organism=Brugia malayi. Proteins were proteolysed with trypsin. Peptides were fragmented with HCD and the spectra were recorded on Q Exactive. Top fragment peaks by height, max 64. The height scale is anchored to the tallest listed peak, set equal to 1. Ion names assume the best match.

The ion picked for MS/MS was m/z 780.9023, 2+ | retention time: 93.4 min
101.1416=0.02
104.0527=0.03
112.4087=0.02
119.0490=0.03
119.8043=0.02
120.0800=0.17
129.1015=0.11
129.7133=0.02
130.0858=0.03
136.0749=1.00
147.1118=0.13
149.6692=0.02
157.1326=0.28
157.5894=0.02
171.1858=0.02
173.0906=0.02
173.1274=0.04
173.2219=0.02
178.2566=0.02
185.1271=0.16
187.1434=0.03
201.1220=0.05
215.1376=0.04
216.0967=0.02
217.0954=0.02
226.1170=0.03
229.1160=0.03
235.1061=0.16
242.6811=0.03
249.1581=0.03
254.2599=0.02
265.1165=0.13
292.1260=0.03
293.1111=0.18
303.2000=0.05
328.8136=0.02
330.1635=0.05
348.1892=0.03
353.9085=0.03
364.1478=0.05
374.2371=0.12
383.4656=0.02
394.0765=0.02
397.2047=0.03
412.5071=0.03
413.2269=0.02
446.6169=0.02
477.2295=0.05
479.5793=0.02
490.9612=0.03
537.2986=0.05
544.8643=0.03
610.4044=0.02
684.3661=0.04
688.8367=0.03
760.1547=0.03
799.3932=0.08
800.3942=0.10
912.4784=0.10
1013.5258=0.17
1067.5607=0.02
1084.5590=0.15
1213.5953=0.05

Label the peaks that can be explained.
147.1118 [y1+ +K] | 303.2000 [y3+ +GV] | 374.2371 [y4+ +A] | 537.2986 [y5+ +Y] | 684.3661 [y6+ +F] | 799.3932 [y7+ +D] | 912.4784 [y8+ +L] | 1013.5258 [y9+ +T] | 1084.5590 [y10+ +A] | 1213.5953 [y11+ +E] | 688.8367 [y12++ +Y] | 185.1271 [b2+ +AL] | 348.1892 [b3+ +Y] | 477.2295 [b4+ +E] | 129.1015 [y1-H2O+] | 130.0858 [y1-NH3+] | 157.1326 [a2+] | 173.0906 [AT internal] | 187.1434 [TL-CO internal] | 201.1220 [LD-CO internal] | 215.1376 [TL internal] | 229.1160 [LD internal] | 235.1061 [YA internal] | 265.1165 [YE-CO internal] | 292.1260 [YAG internal] | 293.1111 [YE internal] | 330.1635 [TLD internal] | 364.1478 [YEA internal] | 120.0800 [imm. F] | 136.0749 [imm. Y]

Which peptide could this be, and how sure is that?
ALYEATLDFYAGVK
Confidence: 99%